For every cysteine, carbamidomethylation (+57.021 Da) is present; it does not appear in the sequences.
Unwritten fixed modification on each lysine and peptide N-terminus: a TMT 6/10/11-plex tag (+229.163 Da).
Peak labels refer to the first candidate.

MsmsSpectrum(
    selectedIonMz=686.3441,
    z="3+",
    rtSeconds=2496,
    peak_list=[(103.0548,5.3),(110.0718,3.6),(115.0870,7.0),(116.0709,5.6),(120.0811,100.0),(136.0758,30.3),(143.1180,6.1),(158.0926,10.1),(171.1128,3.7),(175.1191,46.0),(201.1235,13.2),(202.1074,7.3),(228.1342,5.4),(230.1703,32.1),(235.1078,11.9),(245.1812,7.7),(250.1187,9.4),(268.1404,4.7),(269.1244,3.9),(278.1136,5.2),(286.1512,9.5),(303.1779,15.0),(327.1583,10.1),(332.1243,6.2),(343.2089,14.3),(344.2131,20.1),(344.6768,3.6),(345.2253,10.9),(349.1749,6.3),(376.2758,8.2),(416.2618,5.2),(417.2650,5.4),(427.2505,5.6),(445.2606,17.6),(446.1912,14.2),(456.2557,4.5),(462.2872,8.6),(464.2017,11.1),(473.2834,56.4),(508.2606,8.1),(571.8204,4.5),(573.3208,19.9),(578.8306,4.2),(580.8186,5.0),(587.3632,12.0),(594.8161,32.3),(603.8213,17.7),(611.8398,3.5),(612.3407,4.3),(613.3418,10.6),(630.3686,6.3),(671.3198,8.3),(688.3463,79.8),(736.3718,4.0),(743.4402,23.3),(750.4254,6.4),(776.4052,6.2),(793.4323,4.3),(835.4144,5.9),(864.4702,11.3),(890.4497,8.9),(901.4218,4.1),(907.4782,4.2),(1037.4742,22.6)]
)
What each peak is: 175.1191 y1 +R, 303.1779 y2 +Q, 416.2618 y3 +I, 473.2834 y4 +G, 630.3686 y5 +R(cit), 793.4323 y6 +Y, 907.4782 y7 +N, 344.2131 b1 +N, 445.2606 b2 +T, 573.3208 b3 +Q, 688.3463 b4 +D, 835.4144 b5 +F, 1037.4742 b7 +SD, 158.0926 y1-NH3, 286.1512 y2-NH3, 456.2557 y4-NH3, 613.3418 y5-NH3, 776.4052 y6-NH3, 890.4497 y7-NH3, 427.2505 b2-H2O, 671.3198 b4-NH3, 417.2650 a2, 143.1180 internal GI-CO, 171.1128 internal GI, 228.1342 internal IN, 235.1078 internal FS, 250.1187 internal NY-CO, 278.1136 internal NY, 120.0811 imm(F), 136.0758 imm(Y), 230.1703 cleaved tag
Top candidate: NTQDFSDINYR(cit)GIQR 0.90
Modifications: citrullination on R11
Theoretical neutral mass: 2056.0177 Da
Precursor mass error: -3.5 ppm
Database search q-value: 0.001
Measured neutral mass: 2056.010 Da
Order taken from the database: S6-D7

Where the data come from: Organism of origin: Mus musculus. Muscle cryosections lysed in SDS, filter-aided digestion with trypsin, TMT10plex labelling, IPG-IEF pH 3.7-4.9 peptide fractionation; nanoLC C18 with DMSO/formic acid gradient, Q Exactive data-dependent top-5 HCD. Sample details: strain: C57BL/6 background; material: tibialis anterior muscle; health: mixed: healthy and Duchenne muscular dystrophy models; time: 80 weeks of age; multiplexed genotypes: wild type, mdx, mdx52 (3 mice each); fraction: IEF fraction 21. Digest: trypsin. Measured on Q Exactive (HCD).